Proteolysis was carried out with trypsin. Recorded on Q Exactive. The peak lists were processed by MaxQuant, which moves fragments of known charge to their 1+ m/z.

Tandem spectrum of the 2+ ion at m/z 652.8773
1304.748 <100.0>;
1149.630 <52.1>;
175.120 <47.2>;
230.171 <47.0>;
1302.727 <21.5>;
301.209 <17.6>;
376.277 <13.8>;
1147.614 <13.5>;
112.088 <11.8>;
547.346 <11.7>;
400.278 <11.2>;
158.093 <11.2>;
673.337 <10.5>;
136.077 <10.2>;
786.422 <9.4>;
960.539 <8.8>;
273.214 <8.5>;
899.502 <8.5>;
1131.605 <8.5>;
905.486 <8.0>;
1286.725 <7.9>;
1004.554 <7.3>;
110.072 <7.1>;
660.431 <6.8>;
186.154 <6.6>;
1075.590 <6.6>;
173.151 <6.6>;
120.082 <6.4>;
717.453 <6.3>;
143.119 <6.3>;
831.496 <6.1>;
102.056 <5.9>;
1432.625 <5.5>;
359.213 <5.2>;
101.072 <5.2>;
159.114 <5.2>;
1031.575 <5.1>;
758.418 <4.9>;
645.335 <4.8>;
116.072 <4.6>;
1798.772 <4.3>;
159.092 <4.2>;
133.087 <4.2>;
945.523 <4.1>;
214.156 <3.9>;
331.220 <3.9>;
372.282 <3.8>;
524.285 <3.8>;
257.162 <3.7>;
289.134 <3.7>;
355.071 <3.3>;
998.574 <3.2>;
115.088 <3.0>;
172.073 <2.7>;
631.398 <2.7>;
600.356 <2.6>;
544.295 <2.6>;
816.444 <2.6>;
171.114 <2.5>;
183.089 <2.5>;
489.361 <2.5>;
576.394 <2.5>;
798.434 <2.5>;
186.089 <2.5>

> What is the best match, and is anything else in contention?
[TMT6plex]-AVFLGNEAVR
Estimated probability: 99%

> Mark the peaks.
[(175.120, "y1"), (230.171, "cleaved tag"), (301.209, "b1"), (112.088, "immonium R-17"), (547.346, "b3"), (400.278, "b2"), (158.093, "y1-17"), (960.539, "b7"), (273.214, "a1"), (905.486, "y8"), (1004.554, "y9"), (660.431, "b4"), (120.082, "immonium F"), (717.453, "b5"), (831.496, "b6"), (102.056, "immonium E"), (1031.575, "b8"), (758.418, "y7"), (645.335, "y6"), (372.282, "a2"), (257.162, "y2-17")]

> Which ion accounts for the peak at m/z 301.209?
The peak at m/z 301.209 is the ion b1, which here means the first residue (A), charge 1+.

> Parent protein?
NADH-quinone oxidoreductase (nuoG, Q0KCS4), residues 472 to 481.

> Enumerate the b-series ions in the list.
b1, b2, b3, b4, b5, b6, b7 and b8.